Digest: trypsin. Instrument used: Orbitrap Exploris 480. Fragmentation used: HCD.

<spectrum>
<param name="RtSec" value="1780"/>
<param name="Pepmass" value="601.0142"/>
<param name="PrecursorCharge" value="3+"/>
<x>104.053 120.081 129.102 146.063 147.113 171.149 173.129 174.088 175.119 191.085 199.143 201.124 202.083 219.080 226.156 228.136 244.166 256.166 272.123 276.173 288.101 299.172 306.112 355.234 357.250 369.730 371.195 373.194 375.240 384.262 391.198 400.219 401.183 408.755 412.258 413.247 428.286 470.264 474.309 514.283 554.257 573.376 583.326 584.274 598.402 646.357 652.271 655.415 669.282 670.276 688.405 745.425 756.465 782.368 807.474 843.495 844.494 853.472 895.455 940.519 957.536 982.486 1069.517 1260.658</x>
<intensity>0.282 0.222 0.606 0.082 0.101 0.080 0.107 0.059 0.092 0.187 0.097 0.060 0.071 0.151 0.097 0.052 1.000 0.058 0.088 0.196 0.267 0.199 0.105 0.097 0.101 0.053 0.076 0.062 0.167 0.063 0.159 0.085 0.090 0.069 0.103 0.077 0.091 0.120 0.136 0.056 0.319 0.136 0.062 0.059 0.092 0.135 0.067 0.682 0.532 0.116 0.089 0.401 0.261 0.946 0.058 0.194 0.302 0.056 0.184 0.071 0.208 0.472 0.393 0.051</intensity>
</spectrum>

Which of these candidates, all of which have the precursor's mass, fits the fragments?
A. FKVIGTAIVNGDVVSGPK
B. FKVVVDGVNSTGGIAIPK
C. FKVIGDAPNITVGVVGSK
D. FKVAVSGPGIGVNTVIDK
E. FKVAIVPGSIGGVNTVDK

B: FKVVVDGVNSTGGIAIPK. Count of matched b and y ions: 4 for A, 16 for B, 3 for C, 3 for D and 3 for E.

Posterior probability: 0.99
Matched peaks: 147.113 is y1, 244.166 is y2, 357.250 is y3, 428.286 is y4, 655.415 is y7, 756.465 is y8, 843.495 is y9, 957.536 is y10, 276.173 is b2, 375.240 is b3, 474.309 is b4, 573.376 is b5, 688.405 is b6, 745.425 is b7, 844.494 is b8, 1260.658 is b13, 129.102 is y1-18, 226.156 is y2-18, 369.730 is y8-18(2+), 413.247 is y9-18(2+), 470.264 is y10-18(2+), 940.519 is b9-18, 514.283 is b10-18(2+), 171.149 is int VV-28, 174.088 is int NS-28, 199.143 is int VV, 202.083 is int NS, 228.136 is int GGI, 272.123 is int VDG, 299.172 is int GGIA, 355.234 is int GIAI, 371.195 is int VVDG, 120.081 is Imm-F
Probable second peptide in the scan: MSSILDYTDR, charge 2, m/z 600.78; its peaks: 175.119 is y1, 219.080 is b2, 306.112 is b3, 554.257 is y4, 669.282 is y5, 782.368 is y6, 895.455 is y7, 982.486 is y8, 1069.517 is y9